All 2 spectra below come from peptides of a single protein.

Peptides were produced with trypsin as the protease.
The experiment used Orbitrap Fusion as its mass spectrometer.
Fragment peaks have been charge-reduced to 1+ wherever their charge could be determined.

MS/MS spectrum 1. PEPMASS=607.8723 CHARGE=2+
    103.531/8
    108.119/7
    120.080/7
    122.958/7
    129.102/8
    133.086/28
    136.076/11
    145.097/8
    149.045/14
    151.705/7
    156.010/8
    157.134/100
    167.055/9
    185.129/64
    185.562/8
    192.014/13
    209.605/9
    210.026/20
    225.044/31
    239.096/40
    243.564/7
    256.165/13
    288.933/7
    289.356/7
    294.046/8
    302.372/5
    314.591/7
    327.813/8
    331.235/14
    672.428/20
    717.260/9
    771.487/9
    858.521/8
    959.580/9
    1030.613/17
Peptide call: ALATSVLDILAK
Estimated confidence: 99%
Identified fragments: [(129.10, "y1-H2O"), (157.13, "a2"), (185.13, "b2"), (256.17, "b3"), (331.24, "y3"), (672.43, "y6"), (771.49, "y7"), (858.52, "y8"), (959.58, "y9"), (1030.61, "y10")]

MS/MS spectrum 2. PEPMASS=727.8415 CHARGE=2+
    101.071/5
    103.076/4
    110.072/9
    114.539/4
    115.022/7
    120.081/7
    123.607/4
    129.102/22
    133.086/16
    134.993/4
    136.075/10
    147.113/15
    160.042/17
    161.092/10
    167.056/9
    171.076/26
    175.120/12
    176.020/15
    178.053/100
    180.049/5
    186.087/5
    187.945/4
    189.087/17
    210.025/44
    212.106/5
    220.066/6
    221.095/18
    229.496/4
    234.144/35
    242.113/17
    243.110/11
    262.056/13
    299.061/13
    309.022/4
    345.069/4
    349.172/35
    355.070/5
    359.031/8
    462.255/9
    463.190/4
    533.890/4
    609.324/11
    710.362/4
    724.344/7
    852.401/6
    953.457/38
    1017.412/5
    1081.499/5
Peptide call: TSANQTQDFIDSK
Estimated confidence: 99%
Identified fragments: [(101.07, "Imm-Q"), (120.08, "Imm-F"), (129.10, "y1-H2O"), (147.11, "y1"), (161.09, "a2"), (171.08, "b2-H2O"), (189.09, "b2"), (234.14, "y2"), (242.11, "b3-H2O"), (349.17, "y3"), (462.26, "y4"), (609.32, "y5"), (724.34, "y6"), (852.40, "y7"), (953.46, "y8")]

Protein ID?
Dynein axonemal heavy chain 1 (DNAH1, Q9P2D7).